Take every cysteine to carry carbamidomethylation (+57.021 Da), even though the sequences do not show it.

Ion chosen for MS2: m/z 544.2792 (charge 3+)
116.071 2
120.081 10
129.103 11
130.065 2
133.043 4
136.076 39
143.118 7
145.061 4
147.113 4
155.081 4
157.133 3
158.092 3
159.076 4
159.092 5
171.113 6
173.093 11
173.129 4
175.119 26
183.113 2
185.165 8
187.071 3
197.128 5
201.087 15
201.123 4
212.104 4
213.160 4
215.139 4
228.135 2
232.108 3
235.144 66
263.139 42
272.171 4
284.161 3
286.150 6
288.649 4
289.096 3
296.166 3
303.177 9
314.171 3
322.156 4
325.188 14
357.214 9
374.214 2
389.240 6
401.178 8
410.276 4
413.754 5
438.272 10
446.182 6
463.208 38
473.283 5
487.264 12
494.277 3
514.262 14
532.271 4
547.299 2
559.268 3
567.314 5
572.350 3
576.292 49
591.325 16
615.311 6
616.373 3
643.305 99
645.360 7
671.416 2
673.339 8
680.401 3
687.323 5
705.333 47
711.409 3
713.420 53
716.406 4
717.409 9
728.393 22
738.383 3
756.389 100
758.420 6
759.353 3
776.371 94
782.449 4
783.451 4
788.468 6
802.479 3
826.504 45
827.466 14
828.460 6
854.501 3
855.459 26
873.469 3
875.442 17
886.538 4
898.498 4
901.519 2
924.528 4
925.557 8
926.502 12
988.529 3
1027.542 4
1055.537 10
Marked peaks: 175.119 y1 +R | 303.177 y2 +Q | 463.208 y3 +C | 232.108 y3(2+) | 576.292 y4 +L | 288.649 y4(2+) | 705.333 y5 +E | 776.371 y6 +A | 875.442 y7 +V | 988.529 y8 +L | 401.178 b3 +RDE | 514.262 b4 +L | 643.305 b5 +E | 322.156 b5(2+) | 756.389 b6 +L | 855.459 b7 +V | 926.502 b8 +A | 1055.537 b9 +E | 158.092 y1-NH3 | 286.150 y2-NH3 | 446.182 y3-NH3 | 559.268 y4-NH3 | 687.323 y5-H2O | 759.353 y6-NH3 | 738.383 b6-H2O | 615.311 a5 | 728.393 a6 | 827.466 a7 | 898.498 a8 | 1027.542 a9 | 143.118 int. VA-CO | 171.113 int. VA | 173.093 int. AE-CO | 185.165 int. LV-CO | 201.087 int. AE | 213.160 int. LV | 289.096 int. CQ | 314.171 int. AEL | 133.043 Imm-C(cam)
Candidate: RDELELVAELCQR
Confidence: almost certain
Modified residues: only the fixed ones | Backbone bonds with an ion: 10 of 12 | From protein: Transaminase (FRAAL6066, Q0RCY4) | Protein's organism: Frankia alni | Measured neutral mass: 1629.816 Da

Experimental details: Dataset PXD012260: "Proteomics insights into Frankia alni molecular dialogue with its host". Species sampled: Frankia alni ACN14a. Sample details: strain: ACN14a. Proteins were digested with trypsin. Recorded on Q Exactive.